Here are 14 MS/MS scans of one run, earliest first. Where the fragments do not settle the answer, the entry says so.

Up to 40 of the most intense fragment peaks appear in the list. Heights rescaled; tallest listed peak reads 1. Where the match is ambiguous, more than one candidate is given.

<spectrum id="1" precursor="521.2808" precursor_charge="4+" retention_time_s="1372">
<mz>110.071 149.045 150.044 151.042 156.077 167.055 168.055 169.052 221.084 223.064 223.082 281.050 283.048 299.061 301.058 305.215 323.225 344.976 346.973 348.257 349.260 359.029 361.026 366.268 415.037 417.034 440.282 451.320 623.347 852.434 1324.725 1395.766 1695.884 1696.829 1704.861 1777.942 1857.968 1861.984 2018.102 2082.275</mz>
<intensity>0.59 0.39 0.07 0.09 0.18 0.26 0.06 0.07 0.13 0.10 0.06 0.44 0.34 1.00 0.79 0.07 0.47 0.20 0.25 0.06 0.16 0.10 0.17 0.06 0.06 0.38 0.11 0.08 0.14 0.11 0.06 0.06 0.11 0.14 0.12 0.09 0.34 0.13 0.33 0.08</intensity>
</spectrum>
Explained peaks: no ion series assigned
Match: unidentified
Neutral mass: 2081.094 Da

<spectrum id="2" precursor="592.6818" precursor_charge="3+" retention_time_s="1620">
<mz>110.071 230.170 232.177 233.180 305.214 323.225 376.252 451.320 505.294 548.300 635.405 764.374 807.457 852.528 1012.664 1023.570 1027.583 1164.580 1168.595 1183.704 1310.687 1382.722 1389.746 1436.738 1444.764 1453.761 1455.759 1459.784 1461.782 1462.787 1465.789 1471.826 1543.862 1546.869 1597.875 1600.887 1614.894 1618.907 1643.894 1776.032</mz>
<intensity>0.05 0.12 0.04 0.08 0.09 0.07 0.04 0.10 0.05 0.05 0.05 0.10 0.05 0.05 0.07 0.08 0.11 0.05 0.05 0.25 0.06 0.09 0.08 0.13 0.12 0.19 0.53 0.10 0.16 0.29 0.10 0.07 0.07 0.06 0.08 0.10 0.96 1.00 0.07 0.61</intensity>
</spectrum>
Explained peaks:
451.320 → y1 +K(+304.21)
1012.664 → y3 +K(+304.21)E
376.252 → b1 +(+304.21)-A
505.294 → b2 +E
764.374 → b5 +SGD
1776.032 → parent
305.214 → tag ion
Match: (+304.21)-AESGDK(+304.21)EK(+304.21), probability 60% / none of these, probability 40%
Neutral mass: 1775.024 Da

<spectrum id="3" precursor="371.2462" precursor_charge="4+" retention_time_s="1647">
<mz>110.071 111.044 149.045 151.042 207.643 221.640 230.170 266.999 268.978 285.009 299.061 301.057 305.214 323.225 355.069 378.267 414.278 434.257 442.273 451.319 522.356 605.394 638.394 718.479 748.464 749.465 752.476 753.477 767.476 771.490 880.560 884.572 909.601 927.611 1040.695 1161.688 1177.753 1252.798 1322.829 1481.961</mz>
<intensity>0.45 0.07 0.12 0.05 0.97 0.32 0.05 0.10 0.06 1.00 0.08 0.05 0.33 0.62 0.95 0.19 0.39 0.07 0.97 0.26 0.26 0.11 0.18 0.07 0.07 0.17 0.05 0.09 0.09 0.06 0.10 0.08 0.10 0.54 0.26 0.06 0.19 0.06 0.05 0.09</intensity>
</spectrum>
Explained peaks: no ion series assigned
Match: unassigned
Neutral mass: 1480.956 Da

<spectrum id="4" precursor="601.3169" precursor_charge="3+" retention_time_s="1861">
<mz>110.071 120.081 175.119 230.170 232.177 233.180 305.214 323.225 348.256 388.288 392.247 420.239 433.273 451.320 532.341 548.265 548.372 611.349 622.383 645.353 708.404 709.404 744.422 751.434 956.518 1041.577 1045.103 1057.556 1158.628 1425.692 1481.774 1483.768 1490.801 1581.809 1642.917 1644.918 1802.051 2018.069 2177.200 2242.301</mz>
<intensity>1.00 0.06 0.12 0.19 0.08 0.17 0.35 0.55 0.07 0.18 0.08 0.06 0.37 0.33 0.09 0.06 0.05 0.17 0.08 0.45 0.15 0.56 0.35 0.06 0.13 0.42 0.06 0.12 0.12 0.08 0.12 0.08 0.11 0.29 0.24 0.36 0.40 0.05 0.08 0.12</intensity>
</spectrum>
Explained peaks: no ion series assigned
Match: not identified
Neutral mass: 1800.929 Da

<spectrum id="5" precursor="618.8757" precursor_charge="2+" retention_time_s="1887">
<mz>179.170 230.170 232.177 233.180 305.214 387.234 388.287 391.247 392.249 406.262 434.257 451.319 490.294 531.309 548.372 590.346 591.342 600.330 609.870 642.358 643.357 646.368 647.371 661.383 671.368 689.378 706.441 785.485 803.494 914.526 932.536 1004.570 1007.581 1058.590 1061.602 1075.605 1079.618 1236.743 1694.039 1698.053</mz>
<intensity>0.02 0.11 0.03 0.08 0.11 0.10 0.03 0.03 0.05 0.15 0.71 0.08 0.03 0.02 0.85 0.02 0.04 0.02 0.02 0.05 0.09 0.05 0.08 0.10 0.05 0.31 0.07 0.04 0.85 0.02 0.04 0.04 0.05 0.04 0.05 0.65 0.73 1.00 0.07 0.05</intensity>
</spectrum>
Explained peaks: no ion series assigned
Match: unassigned
Neutral mass: 1235.737 Da

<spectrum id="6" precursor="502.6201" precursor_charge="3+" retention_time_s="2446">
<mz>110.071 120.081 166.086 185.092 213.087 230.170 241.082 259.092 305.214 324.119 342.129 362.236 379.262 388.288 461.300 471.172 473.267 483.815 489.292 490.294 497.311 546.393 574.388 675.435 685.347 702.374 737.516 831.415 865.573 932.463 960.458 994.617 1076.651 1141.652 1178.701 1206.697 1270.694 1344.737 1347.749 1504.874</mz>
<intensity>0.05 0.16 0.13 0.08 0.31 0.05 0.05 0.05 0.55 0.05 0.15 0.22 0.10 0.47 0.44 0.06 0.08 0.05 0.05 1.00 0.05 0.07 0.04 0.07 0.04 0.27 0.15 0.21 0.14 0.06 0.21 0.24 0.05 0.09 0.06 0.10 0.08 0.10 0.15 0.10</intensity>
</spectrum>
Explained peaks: no ion series assigned
Match: unknown
Neutral mass: 1504.838 Da

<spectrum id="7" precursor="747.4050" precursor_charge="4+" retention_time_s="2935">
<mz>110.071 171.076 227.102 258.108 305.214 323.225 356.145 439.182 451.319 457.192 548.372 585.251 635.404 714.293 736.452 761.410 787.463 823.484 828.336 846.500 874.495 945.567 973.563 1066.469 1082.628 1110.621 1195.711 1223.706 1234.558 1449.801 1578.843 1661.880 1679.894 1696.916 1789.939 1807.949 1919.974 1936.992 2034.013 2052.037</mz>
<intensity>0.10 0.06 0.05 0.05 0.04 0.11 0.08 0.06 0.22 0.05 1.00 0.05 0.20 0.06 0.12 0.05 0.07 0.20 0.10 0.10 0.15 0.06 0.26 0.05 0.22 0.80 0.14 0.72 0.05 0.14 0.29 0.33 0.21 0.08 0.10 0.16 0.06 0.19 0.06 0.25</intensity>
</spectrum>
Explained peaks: no ion series assigned
Match: unidentified
Neutral mass: 2985.591 Da

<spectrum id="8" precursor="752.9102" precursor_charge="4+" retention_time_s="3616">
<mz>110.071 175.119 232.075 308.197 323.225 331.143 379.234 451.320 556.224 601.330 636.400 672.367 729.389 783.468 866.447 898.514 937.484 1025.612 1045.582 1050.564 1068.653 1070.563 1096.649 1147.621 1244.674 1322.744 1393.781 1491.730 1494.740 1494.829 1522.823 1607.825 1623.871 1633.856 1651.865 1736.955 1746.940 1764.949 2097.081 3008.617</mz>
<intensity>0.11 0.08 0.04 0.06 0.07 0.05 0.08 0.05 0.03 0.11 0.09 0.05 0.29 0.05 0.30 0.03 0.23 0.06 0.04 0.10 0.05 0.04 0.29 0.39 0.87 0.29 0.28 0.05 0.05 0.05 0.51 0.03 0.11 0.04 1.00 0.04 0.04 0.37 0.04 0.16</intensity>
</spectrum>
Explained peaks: no ion series assigned
Match: unassigned
Neutral mass: 3007.612 Da

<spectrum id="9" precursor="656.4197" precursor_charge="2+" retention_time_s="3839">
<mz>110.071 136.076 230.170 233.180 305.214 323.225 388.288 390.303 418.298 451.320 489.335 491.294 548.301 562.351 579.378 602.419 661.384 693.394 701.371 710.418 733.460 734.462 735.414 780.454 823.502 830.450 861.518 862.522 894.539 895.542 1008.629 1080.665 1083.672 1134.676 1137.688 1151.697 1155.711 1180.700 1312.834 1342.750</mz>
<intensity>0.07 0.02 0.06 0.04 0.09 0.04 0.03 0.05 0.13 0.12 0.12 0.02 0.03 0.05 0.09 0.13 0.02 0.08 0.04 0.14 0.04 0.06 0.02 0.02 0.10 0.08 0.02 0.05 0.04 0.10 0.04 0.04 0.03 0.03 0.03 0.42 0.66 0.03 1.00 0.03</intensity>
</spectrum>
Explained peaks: no ion series assigned
Match: unknown
Neutral mass: 1310.825 Da

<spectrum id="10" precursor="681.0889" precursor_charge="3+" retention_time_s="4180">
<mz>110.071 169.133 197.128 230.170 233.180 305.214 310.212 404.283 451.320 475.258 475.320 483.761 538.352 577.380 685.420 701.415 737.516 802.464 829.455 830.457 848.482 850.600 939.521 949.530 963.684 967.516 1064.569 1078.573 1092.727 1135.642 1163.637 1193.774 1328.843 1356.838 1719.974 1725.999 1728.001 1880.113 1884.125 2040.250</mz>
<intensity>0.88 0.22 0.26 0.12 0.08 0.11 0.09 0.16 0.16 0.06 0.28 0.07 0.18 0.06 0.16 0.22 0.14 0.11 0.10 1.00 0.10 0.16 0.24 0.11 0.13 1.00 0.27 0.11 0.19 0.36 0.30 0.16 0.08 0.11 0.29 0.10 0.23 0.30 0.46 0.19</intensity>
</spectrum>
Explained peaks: no ion series assigned
Match: unidentified
Neutral mass: 2040.245 Da

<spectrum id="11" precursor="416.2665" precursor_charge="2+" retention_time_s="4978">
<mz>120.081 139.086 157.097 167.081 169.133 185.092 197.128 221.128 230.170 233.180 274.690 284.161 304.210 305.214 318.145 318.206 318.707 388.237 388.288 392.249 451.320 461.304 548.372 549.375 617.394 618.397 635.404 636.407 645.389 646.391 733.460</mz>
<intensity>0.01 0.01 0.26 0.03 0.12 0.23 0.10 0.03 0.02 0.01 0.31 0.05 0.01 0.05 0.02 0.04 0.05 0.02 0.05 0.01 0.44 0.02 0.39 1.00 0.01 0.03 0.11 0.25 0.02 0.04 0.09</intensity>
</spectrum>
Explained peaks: no ion series assigned
Match: no confident match
Neutral mass: 830.518 Da

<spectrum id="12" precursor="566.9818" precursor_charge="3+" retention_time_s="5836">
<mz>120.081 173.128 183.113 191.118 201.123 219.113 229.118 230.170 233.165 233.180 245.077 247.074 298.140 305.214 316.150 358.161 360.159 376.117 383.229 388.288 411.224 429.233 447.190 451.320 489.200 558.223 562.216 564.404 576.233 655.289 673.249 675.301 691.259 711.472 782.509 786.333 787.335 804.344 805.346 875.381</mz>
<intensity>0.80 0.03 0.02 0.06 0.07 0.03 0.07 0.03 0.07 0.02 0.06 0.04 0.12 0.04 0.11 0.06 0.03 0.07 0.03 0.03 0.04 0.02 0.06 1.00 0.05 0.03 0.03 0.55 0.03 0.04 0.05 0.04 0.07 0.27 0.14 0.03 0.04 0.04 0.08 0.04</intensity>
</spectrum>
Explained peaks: no ion series assigned
Match: not identified
Neutral mass: 1697.924 Da

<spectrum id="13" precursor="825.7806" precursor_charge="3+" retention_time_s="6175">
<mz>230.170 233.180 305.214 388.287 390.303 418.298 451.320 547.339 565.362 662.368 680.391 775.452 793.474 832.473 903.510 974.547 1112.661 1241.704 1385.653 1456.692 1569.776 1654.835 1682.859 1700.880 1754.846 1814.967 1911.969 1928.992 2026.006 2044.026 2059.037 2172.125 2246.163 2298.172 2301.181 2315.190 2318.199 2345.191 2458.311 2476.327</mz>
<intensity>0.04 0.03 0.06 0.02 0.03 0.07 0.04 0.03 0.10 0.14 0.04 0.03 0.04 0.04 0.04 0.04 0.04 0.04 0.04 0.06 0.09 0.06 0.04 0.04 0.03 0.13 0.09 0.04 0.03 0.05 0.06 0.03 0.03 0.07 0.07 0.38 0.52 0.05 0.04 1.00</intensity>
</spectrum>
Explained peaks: no ion series assigned
Match: unknown
Neutral mass: 2474.320 Da

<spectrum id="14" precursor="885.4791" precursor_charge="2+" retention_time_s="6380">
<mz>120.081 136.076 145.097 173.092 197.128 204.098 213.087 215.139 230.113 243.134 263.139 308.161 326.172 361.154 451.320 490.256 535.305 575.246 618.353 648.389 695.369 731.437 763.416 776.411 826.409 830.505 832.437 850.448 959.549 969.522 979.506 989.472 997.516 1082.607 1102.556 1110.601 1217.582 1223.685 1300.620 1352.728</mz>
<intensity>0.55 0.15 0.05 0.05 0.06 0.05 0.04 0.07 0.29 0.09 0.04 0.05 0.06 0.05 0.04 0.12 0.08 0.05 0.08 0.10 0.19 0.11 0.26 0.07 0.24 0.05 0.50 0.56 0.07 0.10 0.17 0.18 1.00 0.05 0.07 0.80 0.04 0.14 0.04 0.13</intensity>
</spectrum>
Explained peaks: no ion series assigned
Match: unknown
Neutral mass: 1768.944 Da

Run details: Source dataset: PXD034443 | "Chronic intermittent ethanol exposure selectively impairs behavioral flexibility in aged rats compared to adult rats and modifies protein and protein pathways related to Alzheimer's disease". Sampled organism(s): Rattus norvegicus. The sample: material: hippocampus; time: aged (70 weeks old at start); tmt mix: ethanol gavage and water gavage rats; fraction: 23. Enzymatic digestion was performed using trypsin. Instrument: Q Exactive HF.